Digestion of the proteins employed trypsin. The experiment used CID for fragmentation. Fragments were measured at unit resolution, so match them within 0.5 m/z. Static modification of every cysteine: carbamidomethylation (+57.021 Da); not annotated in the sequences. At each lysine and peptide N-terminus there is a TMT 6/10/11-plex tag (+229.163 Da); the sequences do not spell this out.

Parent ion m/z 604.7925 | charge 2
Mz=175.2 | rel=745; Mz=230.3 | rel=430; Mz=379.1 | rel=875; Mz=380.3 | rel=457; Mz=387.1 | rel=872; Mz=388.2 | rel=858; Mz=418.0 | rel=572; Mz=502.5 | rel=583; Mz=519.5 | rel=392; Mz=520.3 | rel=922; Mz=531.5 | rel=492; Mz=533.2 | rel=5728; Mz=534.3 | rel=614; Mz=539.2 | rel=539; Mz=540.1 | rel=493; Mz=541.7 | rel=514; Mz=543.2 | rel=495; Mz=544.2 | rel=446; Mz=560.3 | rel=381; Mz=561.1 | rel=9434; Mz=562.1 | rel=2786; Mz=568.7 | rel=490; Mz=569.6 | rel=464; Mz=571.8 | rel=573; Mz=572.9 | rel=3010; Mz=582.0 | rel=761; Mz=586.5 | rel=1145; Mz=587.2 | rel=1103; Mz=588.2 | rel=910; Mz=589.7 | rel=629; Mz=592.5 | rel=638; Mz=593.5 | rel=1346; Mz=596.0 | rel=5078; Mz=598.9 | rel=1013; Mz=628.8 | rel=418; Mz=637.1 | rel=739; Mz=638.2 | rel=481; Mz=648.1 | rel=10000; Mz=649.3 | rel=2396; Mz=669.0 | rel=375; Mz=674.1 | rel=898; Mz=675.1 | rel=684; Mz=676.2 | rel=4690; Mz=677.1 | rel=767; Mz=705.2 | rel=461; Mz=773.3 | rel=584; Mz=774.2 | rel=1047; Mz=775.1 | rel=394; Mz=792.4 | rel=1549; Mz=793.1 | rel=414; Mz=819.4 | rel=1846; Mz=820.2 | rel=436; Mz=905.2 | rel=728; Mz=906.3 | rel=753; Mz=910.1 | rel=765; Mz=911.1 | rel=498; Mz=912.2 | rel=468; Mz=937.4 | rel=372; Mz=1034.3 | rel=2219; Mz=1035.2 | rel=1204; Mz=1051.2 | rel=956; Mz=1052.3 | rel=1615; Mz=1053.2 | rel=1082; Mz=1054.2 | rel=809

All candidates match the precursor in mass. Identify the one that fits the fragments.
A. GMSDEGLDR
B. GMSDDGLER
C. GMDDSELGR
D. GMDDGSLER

D: GMDDGSLER. Matched b and y ion counts: 5 for A, 6 for B, 7 for C and 10 for D.

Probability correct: 98%
Assigned peaks: {"387.1": "y7-H2O++", "418.0": "b2", "533.2": "b3", "534.3": "b3 isotope", "543.2": "y5-H2O", "561.1": "y5", "562.1": "y5 isotope", "596.0": "precursor-H2O++", "648.1": "b4", "649.3": "b4 isotope", "676.2": "y6", "677.1": "y6 isotope", "705.2": "b5", "773.3": "y7-H2O", "774.2": "b6-H2O or y7-NH3", "792.4": "b6", "1034.3": "b8", "1035.2": "b8 isotope"}